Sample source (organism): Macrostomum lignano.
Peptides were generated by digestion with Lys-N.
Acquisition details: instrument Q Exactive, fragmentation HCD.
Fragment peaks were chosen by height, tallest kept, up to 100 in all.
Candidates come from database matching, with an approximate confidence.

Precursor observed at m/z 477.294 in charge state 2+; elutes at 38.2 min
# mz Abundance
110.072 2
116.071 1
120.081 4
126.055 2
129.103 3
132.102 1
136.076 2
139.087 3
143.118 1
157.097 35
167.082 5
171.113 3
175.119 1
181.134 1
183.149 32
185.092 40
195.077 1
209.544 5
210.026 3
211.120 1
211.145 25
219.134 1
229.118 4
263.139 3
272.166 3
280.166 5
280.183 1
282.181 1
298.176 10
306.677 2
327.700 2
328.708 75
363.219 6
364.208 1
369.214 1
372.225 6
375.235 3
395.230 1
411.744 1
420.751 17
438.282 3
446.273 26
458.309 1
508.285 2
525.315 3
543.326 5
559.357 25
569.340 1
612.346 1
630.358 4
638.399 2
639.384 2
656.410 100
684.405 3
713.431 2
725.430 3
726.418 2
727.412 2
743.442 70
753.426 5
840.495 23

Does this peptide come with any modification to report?
No reportable modification.

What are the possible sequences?
LPSPLARSL
Probability: 99%
Alternative assignments: none in contention

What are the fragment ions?
- 132.102: y1
- 157.097: int PS-28
- 167.082: int PS-18
- 183.149: a2
- 185.092: int PS
- 211.145: b2
- 219.134: y2
- 280.166: b3-18
- 280.183: y5^2+
- 282.181: int PLA
- 298.176: b3
- 328.708: y6^2+
- 363.219: y7-18^2+
- 369.214: int SPLA
- 372.225: y7^2+
- 375.235: y3
- 395.230: b4
- 411.744: b8^2+
- 420.751: y8^2+
- 438.282: int PLAR
- 446.273: y4
- 525.315: int PLARS
- 559.357: y5
- 638.399: y6-18
- 639.384: y6-17
- 656.410: y6
- 725.430: y7-18
- 726.418: y7-17
- 743.442: y7
- 840.495: y8